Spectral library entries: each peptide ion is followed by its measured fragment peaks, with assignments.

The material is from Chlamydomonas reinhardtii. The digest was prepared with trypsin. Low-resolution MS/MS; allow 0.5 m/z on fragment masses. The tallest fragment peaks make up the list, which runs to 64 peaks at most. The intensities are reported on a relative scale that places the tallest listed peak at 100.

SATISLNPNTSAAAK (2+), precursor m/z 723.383
mz 333.1; h 44.41
mz 334.2; h 12.08
mz 424.2; h 12.59
mz 537.3; h 19.62; ion y11++
mz 538.2; h 9.25
mz 555.4; h 15.50; ion b6-H2O
mz 557.3; h 12.85
mz 573.3; h 12.51; ion b6
mz 585.3; h 13.82
mz 587.3; h 55.03
mz 587.9; h 29.20
mz 593.8; h 13.46; ion y12++
mz 603.4; h 10.57
mz 606.3; h 18.71
mz 613.1; h 22.71
mz 622.1; h 53.91
mz 623.1; h 9.37
mz 635.6; h 9.24
mz 644.5; h 15.59; ion y13++ or y7-H2O
mz 651.6; h 12.87
mz 652.4; h 15.33
mz 653.2; h 9.29
mz 669.3; h 29.35; ion b7-H2O
mz 670.4; h 21.19
mz 684.2; h 10.97
mz 687.5; h 16.39; ion b7
mz 691.5; h 10.17
mz 695.4; h 9.83
mz 697.0; h 9.01
mz 700.6; h 14.31
mz 701.5; h 13.59
mz 702.4; h 12.40
mz 705.1; h 32.45
mz 706.1; h 23.34
mz 714.2; h 86.67; ion precursor-H2O++
mz 715.0; h 30.88
mz 743.3; h 33.74
mz 744.3; h 21.35
mz 759.5; h 100.00; ion y8
mz 760.4; h 26.83; ion y8 13C
mz 782.7; h 15.69
mz 798.5; h 40.89
mz 823.1; h 9.88
mz 823.7; h 9.98
mz 824.7; h 8.70
mz 839.4; h 10.42
mz 842.5; h 30.49
mz 843.4; h 22.12
mz 873.5; h 87.45; ion y9
mz 874.6; h 45.75; ion y9 13C
mz 880.2; h 16.78
mz 881.1; h 21.78
mz 898.6; h 11.46; ion b9
mz 955.5; h 18.77
mz 956.6; h 11.98
mz 959.6; h 18.90
mz 960.6; h 14.53
mz 986.6; h 23.28; ion y10
mz 1023.6; h 11.26
mz 1073.6; h 42.41; ion y11
mz 1074.6; h 20.61; ion y11 13C
mz 1112.5; h 65.87
mz 1113.6; h 55.57
mz 1114.5; h 20.21
Posterior probability: 99%

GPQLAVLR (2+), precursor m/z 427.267
mz 175.1; h 41.09; ion y1
mz 244.8; h 24.61
mz 246.1; h 12.99
mz 249.1; h 22.22
mz 277.2; h 12.00
mz 283.1; h 15.58; ion b3
mz 288.2; h 30.98; ion y2
mz 306.0; h 10.93
mz 309.1; h 9.60
mz 317.8; h 20.52
mz 331.8; h 27.08
mz 341.4; h 18.40
mz 342.3; h 9.86
mz 350.3; h 16.81; ion y6++
mz 356.4; h 23.65
mz 368.2; h 18.88
mz 370.4; h 9.22
mz 371.3; h 14.77
mz 375.2; h 25.93
mz 376.1; h 10.08
mz 382.4; h 8.33
mz 387.3; h 60.50; ion y3
mz 388.3; h 12.57; ion y3 13C
mz 396.3; h 99.32; ion b4
mz 397.2; h 16.69; ion b4 13C
mz 398.6; h 12.90
mz 409.3; h 36.40
mz 410.2; h 9.31
mz 412.9; h 9.06
mz 415.3; h 19.12
mz 418.0; h 47.78; ion precursor-H2O++
mz 418.8; h 40.45
mz 421.0; h 27.29
mz 450.3; h 9.34; ion b5-NH3
mz 452.6; h 9.75
mz 458.3; h 98.78; ion y4
mz 459.3; h 21.75; ion y4 13C
mz 467.2; h 31.88; ion b5
mz 488.3; h 35.64
mz 489.3; h 11.38
mz 497.3; h 12.37
mz 502.0; h 100.00
mz 502.9; h 17.00
mz 516.6; h 13.87
mz 537.2; h 10.69
mz 549.3; h 17.80; ion b6-NH3
mz 550.1; h 10.77
mz 558.6; h 12.30
mz 565.3; h 10.55
mz 566.3; h 14.64; ion b6
mz 571.4; h 77.49; ion y5
mz 572.4; h 23.51; ion y5 13C
mz 588.4; h 9.67
mz 610.4; h 10.52
mz 617.3; h 23.63
mz 618.4; h 8.44
mz 662.4; h 15.20; ion b7-NH3
mz 678.4; h 39.55
mz 679.4; h 28.37
mz 680.4; h 9.52
mz 683.4; h 19.18
mz 699.5; h 23.47; ion y6
mz 700.5; h 12.37; ion y6 13C
mz 791.5; h 10.38
Posterior probability: 99%

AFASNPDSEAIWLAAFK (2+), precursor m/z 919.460
mz 365.2; h 6.53; ion y3
mz 385.1; h 5.14
mz 436.2; h 11.45; ion y4
mz 446.2; h 6.66
mz 456.2; h 5.81
mz 473.2; h 11.99; ion b5-H2O
mz 474.2; h 6.71
mz 491.2; h 9.05; ion b5
mz 549.4; h 9.52; ion y5
mz 666.4; h 12.25
mz 667.4; h 5.23
mz 674.6; h 16.56; ion y12++
mz 684.1; h 5.93
mz 731.6; h 7.40; ion y13++
mz 732.8; h 15.12
mz 733.5; h 21.47
mz 734.4; h 9.19
mz 735.5; h 32.67; ion y6
mz 736.5; h 15.23; ion y6 13C
mz 737.6; h 5.99
mz 758.3; h 10.35
mz 773.4; h 5.42; ion b8-NH3
mz 798.5; h 26.51
mz 799.2; h 13.39
mz 810.7; h 17.64; ion y15++
mz 848.6; h 9.32; ion y7
mz 850.6; h 8.72
mz 892.7; h 9.38
mz 901.6; h 33.57; ion b9-H2O or y8-H2O
mz 902.5; h 16.74
mz 910.7; h 5.78; ion precursor-H2O++
mz 945.3; h 8.38
mz 969.3; h 17.15
mz 970.1; h 6.15
mz 973.6; h 7.46; ion b10-NH3
mz 989.8; h 10.76
mz 990.7; h 10.63
mz 1000.3; h 21.06
mz 1001.2; h 11.02
mz 1022.7; h 5.34
mz 1046.7; h 8.58
mz 1048.7; h 6.70; ion y9
mz 1049.7; h 6.08
mz 1086.6; h 6.22; ion b11-NH3
mz 1100.4; h 38.82
mz 1101.3; h 31.20
mz 1102.2; h 11.68
mz 1103.7; h 11.23; ion b11
mz 1104.7; h 6.31; ion b11 13C
mz 1135.7; h 7.07; ion y10
mz 1196.9; h 5.70
mz 1197.7; h 5.28
mz 1268.6; h 8.13
mz 1272.7; h 5.18; ion b12-NH3
mz 1347.8; h 100.00; ion y12
mz 1348.8; h 92.77; ion y12 13C
mz 1349.8; h 26.93
mz 1366.9; h 6.40
mz 1461.9; h 10.98; ion y13
mz 1462.9; h 9.44; ion y13 13C
mz 1473.7; h 5.20; ion b14
mz 1474.8; h 6.62
mz 1548.9; h 6.56; ion y14
mz 1549.9; h 6.56; ion y14 13C
Posterior probability: 99%

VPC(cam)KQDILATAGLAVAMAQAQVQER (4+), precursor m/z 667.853
mz 304.2; h 12.05; ion y2
mz 420.9; h 7.42
mz 432.3; h 42.26; ion y3
mz 433.3; h 7.50; ion y3 13C
mz 513.5; h 26.71; ion b9++
mz 514.3; h 9.23
mz 531.3; h 49.73; ion y4
mz 532.3; h 11.69; ion y4 13C
mz 537.3; h 66.65
mz 563.8; h 6.90; ion b10++
mz 581.0; h 39.36
mz 590.6; h 16.47
mz 598.4; h 7.96
mz 599.2; h 14.55
mz 600.0; h 11.18
mz 604.5; h 51.07
mz 605.1; h 40.38
mz 628.0; h 9.53; ion b12++
mz 641.5; h 7.64; ion y5-H2O
mz 642.4; h 7.18
mz 643.3; h 7.43
mz 647.4; h 10.71
mz 649.3; h 7.05
mz 650.3; h 10.80
mz 655.7; h 7.34
mz 659.4; h 57.52; ion y5
mz 660.4; h 17.25; ion y5 13C
mz 684.6; h 15.30; ion b13++
mz 711.2; h 10.33
mz 713.7; h 16.86
mz 720.2; h 35.72; ion b14++
mz 721.3; h 9.80
mz 730.5; h 46.95; ion y6
mz 731.5; h 18.04; ion y6 13C
mz 736.6; h 10.26; ion y14++
mz 746.9; h 26.32
mz 755.7; h 11.77
mz 760.6; h 11.19; ion b15-H2O++
mz 769.7; h 38.18; ion b15++
mz 770.6; h 16.39
mz 796.3; h 24.73
mz 805.2; h 100.00; ion b16++
mz 806.1; h 26.39
mz 813.6; h 11.11
mz 814.6; h 13.00
mz 832.5; h 7.35
mz 841.4; h 10.49; ion b7
mz 849.8; h 7.09
mz 850.8; h 13.13
mz 851.6; h 8.26
mz 858.5; h 41.36; ion y7
mz 859.5; h 16.61; ion y7 13C
mz 861.8; h 16.31
mz 862.6; h 8.62
mz 870.8; h 40.31; ion b17++
mz 871.7; h 18.05
mz 905.8; h 6.90
mz 906.7; h 14.18
mz 929.6; h 15.77; ion y8
mz 970.4; h 25.07; ion b19++
mz 971.2; h 16.30
mz 1060.7; h 7.78
mz 1069.9; h 22.11; ion b21++
mz 1070.9; h 11.77
Posterior probability: 99%